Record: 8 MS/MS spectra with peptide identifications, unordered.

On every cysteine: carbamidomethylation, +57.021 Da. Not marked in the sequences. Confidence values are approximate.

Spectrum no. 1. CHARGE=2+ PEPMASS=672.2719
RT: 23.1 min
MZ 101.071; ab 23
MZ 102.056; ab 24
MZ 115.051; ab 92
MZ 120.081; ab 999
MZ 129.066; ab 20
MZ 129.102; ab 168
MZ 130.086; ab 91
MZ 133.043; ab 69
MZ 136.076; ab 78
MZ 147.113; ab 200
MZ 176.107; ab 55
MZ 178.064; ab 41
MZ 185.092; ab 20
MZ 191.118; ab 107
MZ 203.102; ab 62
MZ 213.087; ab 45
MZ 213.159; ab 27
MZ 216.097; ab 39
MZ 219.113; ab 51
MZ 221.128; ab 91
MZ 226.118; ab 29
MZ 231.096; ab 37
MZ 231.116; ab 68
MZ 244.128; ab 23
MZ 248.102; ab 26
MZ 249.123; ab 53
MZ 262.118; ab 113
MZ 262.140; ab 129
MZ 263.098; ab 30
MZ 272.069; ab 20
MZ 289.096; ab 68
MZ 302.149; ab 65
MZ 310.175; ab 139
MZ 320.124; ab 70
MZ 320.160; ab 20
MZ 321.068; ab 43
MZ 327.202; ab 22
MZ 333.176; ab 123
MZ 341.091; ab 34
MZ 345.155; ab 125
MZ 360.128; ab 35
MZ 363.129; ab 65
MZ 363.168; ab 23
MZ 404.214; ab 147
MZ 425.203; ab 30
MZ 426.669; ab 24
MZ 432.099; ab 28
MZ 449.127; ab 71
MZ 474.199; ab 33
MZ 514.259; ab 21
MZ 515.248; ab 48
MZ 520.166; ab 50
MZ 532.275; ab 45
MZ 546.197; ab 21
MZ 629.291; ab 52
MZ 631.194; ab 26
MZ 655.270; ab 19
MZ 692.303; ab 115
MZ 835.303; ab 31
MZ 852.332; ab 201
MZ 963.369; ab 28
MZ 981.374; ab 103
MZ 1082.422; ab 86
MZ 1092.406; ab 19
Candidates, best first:
  (carb)-AFTECCQAADK	confident
Modifications: carbamylation on the N-terminus
Precursor mass error: +0.8 ppm
Backbone bonds with an ion: 10 of 10
Protein's organism: Homo sapiens
Fragment ions:
120.081 imm(F)
852.332 y(7)
147.113 y(1)
129.102 y(1)-18
404.214 y(4)
262.140 y(2)
345.155 b(3)-18
333.176 y(3)
692.303 y(6)
262.118 b(2)
981.374 y(8)
115.051 b(1)
221.128 int(FT-28)
130.086 y(1)-17
1082.422 b(9)
449.127 int(CCQ)
133.043 imm(C(cam))
289.096 int(CQ)
203.102 int(TE-28)
249.123 int(FT)
520.166 int(CCQA)
515.248 y(5)-17
532.275 y(5)
213.087 int(TE-18)
321.068 int(CC)
231.096 int(TE)
474.199 b(4)-18
835.303 y(7)-17
963.369 y(8)-18
102.056 imm(E)
426.669 y(7)^2
363.168 b(3)
244.128 y(2)-18
101.071 imm(Q)
514.259 y(5)-18

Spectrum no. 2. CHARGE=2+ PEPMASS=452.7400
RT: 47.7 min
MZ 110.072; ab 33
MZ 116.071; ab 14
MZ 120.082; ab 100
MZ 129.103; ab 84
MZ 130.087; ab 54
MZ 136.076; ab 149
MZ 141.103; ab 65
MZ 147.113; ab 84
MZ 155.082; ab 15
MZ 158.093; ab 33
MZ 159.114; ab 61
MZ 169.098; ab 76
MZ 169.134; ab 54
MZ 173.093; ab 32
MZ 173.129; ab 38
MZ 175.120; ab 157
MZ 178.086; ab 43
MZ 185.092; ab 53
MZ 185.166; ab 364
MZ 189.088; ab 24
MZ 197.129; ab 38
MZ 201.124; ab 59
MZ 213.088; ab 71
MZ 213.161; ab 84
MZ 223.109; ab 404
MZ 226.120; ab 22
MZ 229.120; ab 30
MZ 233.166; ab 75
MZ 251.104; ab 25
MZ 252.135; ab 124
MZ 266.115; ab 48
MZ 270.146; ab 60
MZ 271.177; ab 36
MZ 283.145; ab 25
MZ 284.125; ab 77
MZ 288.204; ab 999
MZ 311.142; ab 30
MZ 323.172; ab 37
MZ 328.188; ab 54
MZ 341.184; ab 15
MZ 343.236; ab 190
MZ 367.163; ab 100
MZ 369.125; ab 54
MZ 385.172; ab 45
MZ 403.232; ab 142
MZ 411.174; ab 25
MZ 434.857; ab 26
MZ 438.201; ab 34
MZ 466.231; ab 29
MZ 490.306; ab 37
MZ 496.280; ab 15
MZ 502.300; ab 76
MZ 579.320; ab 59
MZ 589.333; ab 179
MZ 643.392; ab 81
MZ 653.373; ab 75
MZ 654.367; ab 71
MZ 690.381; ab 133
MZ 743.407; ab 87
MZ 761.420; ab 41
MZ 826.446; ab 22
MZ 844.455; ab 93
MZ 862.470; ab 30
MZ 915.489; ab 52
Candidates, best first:
  (ac)-TATSVDLR	confident
Modifications: acetylation on the N-terminus
Precursor mass error: -0.8 ppm
Backbone bonds with an ion: 7 of 7
Protein's organism: Homo sapiens
Fragment ions:
288.204 y(2)
589.333 y(5)
175.120 y(1)
403.232 y(3)
690.381 y(6)
743.407 y(7)-18
502.300 y(4)
328.188 int(VDL)
385.172 b(4)-18
761.420 y(7)
271.177 y(2)-17
158.093 y(1)-17
116.071 a(1)

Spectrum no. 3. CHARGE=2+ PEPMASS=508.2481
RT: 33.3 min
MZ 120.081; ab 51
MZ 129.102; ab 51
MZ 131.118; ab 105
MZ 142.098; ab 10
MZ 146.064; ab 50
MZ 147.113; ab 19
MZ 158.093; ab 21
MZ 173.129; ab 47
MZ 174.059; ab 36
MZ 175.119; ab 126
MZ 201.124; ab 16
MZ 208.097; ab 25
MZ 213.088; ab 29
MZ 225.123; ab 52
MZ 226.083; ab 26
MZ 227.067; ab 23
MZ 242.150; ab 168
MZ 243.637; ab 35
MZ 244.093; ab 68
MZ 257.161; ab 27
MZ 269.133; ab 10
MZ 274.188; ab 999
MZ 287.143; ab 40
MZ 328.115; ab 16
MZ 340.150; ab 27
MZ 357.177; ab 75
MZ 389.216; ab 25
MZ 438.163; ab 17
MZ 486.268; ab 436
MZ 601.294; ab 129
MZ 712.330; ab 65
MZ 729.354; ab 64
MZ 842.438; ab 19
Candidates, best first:
  (ac)-MLQDPDVR	confident
Modifications: acetylation on the N-terminus
Precursor mass error: +1.2 ppm
Backbone bonds with an ion: 7 of 7
Protein's organism: Homo sapiens
Fragment ions:
274.188 y(2)
486.268 y(4)
242.150 int(LQ)
601.294 y(5)
175.119 y(1)
357.177 int(LQD)
244.093 int(QD)
712.330 y(6)-17
729.354 y(6)
146.064 a(1)
287.143 b(2)
174.059 b(1)
243.637 y(4)^2
213.088 int(DP)
257.161 y(2)-17
389.216 y(3)
158.093 y(1)-17
842.438 y(7)
328.115 int(DPD)
269.133 b(2)-18

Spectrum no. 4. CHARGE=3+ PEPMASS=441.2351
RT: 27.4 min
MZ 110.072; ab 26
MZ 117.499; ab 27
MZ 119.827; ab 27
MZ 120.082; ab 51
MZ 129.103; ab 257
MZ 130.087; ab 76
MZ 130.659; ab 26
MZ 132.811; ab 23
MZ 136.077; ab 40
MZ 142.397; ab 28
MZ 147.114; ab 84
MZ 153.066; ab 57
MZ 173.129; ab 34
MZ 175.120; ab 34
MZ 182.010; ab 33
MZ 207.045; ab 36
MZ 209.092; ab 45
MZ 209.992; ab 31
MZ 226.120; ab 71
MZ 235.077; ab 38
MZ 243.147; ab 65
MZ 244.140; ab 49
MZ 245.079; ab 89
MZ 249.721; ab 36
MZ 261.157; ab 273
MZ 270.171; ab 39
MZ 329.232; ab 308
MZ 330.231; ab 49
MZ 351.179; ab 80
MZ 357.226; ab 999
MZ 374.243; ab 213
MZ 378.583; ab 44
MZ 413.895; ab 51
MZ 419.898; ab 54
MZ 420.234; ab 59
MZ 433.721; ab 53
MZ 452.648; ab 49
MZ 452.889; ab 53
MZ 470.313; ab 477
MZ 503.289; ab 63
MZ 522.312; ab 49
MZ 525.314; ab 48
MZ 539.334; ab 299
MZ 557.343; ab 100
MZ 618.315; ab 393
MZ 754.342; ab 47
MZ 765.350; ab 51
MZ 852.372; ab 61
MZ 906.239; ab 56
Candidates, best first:
  RSLISM(ox)DEINK	confident
Modifications: oxidation on M6
Precursor mass error: +9.6 ppm
Backbone bonds with an ion: 9 of 10
Protein's organism: Homo sapiens
Fragment ions:
357.226 b(3)
470.313 b(4)
618.315 y(5)
329.232 a(3)
539.334 b(5)-18
261.157 y(2)
129.103 y(1)-18
374.243 y(3)
557.343 b(5)
245.079 int(DE)
147.114 y(1)
130.087 y(1)-17
243.147 y(2)-18
503.289 y(4)
852.372 y(7)
420.234 precursor-64^3 13C
419.898 precursor-64^3
765.350 y(6)
244.140 b(2)
270.171 b(5)-18^2
235.077 int(SM(ox))

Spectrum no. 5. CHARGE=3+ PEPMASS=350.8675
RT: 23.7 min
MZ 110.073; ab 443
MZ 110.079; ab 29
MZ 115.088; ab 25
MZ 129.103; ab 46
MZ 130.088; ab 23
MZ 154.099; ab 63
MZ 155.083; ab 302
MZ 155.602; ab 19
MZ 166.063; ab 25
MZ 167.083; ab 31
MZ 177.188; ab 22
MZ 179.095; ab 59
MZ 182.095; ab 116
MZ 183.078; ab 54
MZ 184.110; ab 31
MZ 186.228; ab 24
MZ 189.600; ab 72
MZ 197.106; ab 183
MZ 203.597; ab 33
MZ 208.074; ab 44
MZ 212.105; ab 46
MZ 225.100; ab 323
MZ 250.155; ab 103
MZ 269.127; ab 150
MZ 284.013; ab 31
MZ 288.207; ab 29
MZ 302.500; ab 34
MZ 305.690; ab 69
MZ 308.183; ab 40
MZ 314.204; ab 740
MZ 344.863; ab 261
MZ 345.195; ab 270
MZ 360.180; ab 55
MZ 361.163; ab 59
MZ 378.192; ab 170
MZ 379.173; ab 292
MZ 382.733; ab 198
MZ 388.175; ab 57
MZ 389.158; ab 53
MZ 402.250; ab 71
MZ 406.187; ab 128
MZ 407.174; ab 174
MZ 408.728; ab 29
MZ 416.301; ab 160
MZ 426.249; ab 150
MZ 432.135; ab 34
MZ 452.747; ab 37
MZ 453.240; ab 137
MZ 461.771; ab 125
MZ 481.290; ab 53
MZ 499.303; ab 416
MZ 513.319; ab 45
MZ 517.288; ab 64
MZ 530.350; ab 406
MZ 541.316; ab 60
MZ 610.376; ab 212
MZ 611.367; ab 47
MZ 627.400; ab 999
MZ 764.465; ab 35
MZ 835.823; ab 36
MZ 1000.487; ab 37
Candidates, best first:
  QASHPNLRK	confident
Modifications: none
Precursor mass error: +7.3 ppm
Backbone bonds with an ion: 7 of 8
Protein's organism: Homo sapiens
Fragment ions:
627.400 y(5)
314.204 y(5)^2
110.073 imm(H)
530.350 y(4)
225.100 int(SH)
345.195 precursor-17^3
344.863 precursor-18^3
610.376 y(5)-17
382.733 y(6)^2
197.106 int(SH-28)
407.174 b(4)-17
416.301 y(3)
426.249 y(7)^2
269.127 b(3)-18
406.187 b(4)-18
461.771 y(8)^2
182.095 b(2)-18
305.690 y(5)-17^2
183.078 b(2)-17
481.290 int(PNLR)
212.105 int(PN)
129.103 y(1)-18
513.319 y(4)-17
308.183 y(8)^3
452.747 b(8)^2
764.465 y(6)
203.597 b(4)-18^2
184.110 int(PN-28)
130.088 y(1)-17

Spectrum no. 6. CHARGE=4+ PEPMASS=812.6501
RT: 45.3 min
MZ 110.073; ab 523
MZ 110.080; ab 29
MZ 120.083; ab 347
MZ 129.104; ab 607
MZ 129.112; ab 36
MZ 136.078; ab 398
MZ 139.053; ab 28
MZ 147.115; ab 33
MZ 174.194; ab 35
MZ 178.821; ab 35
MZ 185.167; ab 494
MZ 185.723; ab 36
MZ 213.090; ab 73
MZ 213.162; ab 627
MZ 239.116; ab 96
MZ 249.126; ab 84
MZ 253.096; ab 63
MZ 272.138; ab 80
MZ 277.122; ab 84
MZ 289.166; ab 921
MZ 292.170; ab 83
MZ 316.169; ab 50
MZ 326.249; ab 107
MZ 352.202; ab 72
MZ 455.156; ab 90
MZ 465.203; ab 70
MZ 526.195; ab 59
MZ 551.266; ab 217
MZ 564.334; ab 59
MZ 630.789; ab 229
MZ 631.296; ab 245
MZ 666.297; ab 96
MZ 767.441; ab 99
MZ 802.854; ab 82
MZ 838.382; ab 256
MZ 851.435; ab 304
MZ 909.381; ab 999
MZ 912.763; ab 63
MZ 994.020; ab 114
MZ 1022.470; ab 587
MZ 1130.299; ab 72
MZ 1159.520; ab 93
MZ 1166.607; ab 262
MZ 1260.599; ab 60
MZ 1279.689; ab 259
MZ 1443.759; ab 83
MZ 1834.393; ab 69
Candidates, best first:
  (ac)-VSILTIDDGIFEVKATAGDTHLGGEDFDNR	probable
Modifications: acetylation on the N-terminus
Precursor mass error: +1.0 ppm
Backbone bonds with an ion: 9 of 29
Fragment ions:
909.381 y(8)
289.166 y(2)
1022.470 y(9)
110.073 imm(H)
120.083 imm(F)
838.382 y(16)^2
631.296 y(11)^2 13C
630.789 y(11)^2
551.266 y(4)
666.297 y(5)
239.116 int(TH)
1159.520 y(10)
277.122 int(FE)
249.126 int(FE-28)
802.854 y(15)^2
272.138 y(2)-17
352.202 int(THL)

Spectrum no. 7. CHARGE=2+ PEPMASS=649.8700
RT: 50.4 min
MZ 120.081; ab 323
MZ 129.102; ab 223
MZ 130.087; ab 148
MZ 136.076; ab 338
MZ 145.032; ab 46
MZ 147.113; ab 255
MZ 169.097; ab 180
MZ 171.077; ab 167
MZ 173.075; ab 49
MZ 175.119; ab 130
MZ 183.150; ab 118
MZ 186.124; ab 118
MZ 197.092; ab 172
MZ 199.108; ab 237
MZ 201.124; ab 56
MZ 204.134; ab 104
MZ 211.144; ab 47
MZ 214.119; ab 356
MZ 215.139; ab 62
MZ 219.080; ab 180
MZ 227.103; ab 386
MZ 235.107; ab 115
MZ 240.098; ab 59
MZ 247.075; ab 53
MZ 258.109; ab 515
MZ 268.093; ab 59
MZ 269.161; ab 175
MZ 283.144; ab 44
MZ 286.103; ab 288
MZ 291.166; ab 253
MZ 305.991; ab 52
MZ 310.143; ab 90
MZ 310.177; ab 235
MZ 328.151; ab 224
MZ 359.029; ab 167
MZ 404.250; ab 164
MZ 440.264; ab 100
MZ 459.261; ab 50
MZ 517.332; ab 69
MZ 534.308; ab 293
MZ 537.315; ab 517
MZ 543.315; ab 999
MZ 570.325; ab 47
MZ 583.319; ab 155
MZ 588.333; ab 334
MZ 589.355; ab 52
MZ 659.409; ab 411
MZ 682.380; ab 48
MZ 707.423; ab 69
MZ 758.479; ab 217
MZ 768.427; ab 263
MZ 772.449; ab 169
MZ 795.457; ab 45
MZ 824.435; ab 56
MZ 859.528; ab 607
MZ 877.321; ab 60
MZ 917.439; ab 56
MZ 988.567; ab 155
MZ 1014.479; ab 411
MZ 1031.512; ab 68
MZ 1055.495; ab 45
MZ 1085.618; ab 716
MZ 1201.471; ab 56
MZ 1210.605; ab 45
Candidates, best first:
  VNPETVAALLSGK	confident
Modifications: none
Precursor mass error: +1.0 ppm
Backbone bonds with an ion: 10 of 12
Protein's organism: Homo sapiens
Fragment ions:
543.315 y(11)^2
1085.618 y(11)
859.528 y(9)
659.409 y(7)
227.103 int(PE)
214.119 b(2)
534.308 y(11)-18^2
147.113 y(1)
291.166 y(3)
199.108 int(PE-28)
328.151 int(PET)
129.102 y(1)-18
758.479 y(8)
197.092 b(2)-17
404.250 y(4)
988.567 y(10)
130.087 y(1)-17
186.124 a(2)
204.134 y(2)
310.143 int(PET-18)
517.332 y(5)
201.124 int(TV)

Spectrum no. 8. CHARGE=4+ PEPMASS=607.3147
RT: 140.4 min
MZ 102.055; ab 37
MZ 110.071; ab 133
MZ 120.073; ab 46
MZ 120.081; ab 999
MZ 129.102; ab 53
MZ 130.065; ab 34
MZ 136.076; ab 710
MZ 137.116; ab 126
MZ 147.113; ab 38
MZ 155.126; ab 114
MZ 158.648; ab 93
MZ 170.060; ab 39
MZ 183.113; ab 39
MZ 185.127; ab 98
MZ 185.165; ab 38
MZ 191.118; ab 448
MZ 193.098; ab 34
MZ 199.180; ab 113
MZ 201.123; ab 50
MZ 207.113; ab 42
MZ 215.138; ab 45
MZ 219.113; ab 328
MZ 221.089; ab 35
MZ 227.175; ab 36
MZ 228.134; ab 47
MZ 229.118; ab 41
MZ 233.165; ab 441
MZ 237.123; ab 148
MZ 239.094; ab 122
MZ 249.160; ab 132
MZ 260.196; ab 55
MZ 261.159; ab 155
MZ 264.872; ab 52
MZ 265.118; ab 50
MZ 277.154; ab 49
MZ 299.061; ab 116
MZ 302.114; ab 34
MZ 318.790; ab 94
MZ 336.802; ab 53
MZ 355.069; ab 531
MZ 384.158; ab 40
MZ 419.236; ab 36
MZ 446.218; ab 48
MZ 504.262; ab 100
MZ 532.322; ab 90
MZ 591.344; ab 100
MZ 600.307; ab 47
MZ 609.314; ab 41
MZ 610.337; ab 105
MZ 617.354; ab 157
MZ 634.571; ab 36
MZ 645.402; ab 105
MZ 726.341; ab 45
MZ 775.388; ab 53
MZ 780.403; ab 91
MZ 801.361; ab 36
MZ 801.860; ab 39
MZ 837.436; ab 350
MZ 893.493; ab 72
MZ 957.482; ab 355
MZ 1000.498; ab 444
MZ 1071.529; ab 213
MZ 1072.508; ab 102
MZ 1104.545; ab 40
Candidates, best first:
  (carb)-VKMMYQKKKFAYGYIEDLK	probable
Modifications: carbamylation on the N-terminus
Precursor mass error: -9.9 ppm
Backbone bonds with an ion: 8 of 18
Protein's organism: Homo sapiens
Fragment ions:
120.081 imm(F)
136.076 imm(Y)
1000.498 y(8)
837.436 y(7)
1071.529 y(9)
617.354 y(5)
504.262 y(4)
780.403 y(6)
260.196 y(2)
129.102 y(1)-18
147.113 y(1)
102.055 imm(E)
193.098 b(3)-17^2

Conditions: This one is from Homo sapiens. Precursors were fragmented using HCD.